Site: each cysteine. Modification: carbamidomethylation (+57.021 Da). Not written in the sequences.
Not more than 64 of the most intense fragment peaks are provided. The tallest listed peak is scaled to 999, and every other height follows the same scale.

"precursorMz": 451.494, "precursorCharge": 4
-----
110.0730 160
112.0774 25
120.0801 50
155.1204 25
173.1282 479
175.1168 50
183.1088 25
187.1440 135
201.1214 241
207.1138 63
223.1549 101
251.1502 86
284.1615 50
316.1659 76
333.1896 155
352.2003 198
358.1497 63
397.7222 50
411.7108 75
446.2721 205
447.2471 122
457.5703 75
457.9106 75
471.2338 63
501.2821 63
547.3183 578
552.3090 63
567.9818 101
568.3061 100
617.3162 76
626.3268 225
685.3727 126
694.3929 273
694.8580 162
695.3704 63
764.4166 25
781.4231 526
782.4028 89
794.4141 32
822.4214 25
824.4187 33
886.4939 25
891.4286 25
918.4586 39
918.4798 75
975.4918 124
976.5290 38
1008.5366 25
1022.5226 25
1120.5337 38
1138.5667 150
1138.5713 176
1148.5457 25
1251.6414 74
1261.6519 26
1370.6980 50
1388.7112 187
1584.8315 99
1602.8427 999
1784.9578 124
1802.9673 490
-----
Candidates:
#1 TVTLHIYGHSFTLSAR	99%
Mods: none
Elemental formula: C82H127N23O23
Theoretical neutral mass: 1801.9475 Da
Order not fixed by the main ion series: T3-L4, S14-A15
Assigned peaks:
110.0730	imm(H)
120.0801	imm(F)
173.1282	a2
175.1168	y1
201.1214	b2
223.1549	internal LH-28
251.1502	internal LH
284.1615	b3-18
316.1659	y3-17
333.1896	y3
352.2003	internal TLH
358.1497	internal YGH
446.2721	y4
471.2338	internal HIYG
547.3183	y5
552.3090	b5
567.9818	y15^3
617.3162	y11-18^2
626.3268	y11^2
694.3929	y6
694.8580	y12^2
781.4231	y7
918.4798	y8
975.4918	y9
1022.5226	b9
1120.5337	y10-18
1138.5667	y10
1251.6414	y11
1370.6980	y12-18
1388.7112	y12
1584.8315	y14-18
1602.8427	y14

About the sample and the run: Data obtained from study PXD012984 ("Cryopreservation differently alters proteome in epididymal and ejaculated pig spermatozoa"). Source organism: Sus scrofa domesticus. Sample details: material: spermatozoa. The proteins had been digested by trypsin. The mass spectrometer was TripleTOF 5600.